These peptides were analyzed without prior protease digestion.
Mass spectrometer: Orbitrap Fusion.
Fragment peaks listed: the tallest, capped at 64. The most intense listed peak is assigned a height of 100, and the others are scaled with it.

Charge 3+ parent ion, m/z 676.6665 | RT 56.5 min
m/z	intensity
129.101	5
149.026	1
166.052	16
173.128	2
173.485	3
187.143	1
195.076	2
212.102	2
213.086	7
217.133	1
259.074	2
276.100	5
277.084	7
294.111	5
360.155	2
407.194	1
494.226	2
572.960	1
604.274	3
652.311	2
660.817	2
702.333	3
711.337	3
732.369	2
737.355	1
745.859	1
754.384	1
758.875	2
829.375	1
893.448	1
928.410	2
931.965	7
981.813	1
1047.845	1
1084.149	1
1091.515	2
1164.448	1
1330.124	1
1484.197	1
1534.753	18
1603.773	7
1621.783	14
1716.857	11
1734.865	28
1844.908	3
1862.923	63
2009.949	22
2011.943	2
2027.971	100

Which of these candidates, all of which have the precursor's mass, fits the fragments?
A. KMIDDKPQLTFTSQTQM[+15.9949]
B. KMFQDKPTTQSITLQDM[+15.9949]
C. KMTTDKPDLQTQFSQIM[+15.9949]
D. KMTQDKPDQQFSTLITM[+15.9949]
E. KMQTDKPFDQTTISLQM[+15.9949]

E, which is KMQTDKPFDQTTISLQM[+15.9949].

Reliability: near certain, 99%
Identified fragments: 166.05 [y_1], 294.11 [y_2], 407.19 [y_3], 494.23 [y_4], 604.27 [b_5], 732.37 [b_6], 1091.52 [b_9], 660.82 [b_11^2], 711.34 [b_12^2], 1534.75 [b_13], 1621.78 [b_14], 1734.87 [b_15], 1862.92 [b_16], 931.97 [b_16^2], 276.10 [y_2-H2O], 277.08 [y_2-NH3], 702.33 [b_12-H2O^2], 758.88 [b_13-H2O^2], 1603.77 [b_14-H2O], 1716.86 [b_15-H2O], 1844.91 [b_16-H2O], 2027.97 [prec], 360.16 [int. PFD]